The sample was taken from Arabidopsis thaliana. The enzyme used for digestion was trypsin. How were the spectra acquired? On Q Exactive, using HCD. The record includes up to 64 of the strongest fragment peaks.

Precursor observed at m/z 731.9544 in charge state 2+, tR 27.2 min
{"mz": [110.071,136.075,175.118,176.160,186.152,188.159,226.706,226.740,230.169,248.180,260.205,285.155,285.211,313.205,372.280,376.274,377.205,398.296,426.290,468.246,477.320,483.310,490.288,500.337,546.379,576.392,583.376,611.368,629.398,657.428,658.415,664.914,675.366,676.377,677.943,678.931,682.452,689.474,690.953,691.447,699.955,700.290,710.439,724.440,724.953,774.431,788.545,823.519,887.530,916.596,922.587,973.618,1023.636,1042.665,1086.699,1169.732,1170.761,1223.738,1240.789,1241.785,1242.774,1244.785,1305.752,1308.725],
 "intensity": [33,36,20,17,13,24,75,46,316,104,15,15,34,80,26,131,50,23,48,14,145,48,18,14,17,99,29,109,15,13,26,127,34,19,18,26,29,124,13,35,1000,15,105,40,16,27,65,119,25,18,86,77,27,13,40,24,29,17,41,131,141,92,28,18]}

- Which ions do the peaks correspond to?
    699.955 parent-CH4SO 2+
  230.169 tag ion
  477.320 y2
  376.274 y1
  689.474 y4
  823.519 b6-CH4SO
  611.368 b4-CH4SO
  710.439 b5-CH4SO
  576.392 y3
  922.587 b7-CH4SO
  973.618 y7
  788.545 y5
  377.205 b1
  426.290 b2-CH4SO
  483.310 b3-CH4SO
  1086.699 y8
  675.366 b4
  1023.636 b8-CH4SO
  774.431 b5
  887.530 b6
  676.377 b4 M+1
  916.596 y6
  490.288 b2

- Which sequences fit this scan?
  (tmt)-M(ox)LGQVLVTK(tmt) [high]

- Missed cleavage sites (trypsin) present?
  No missed cleavages.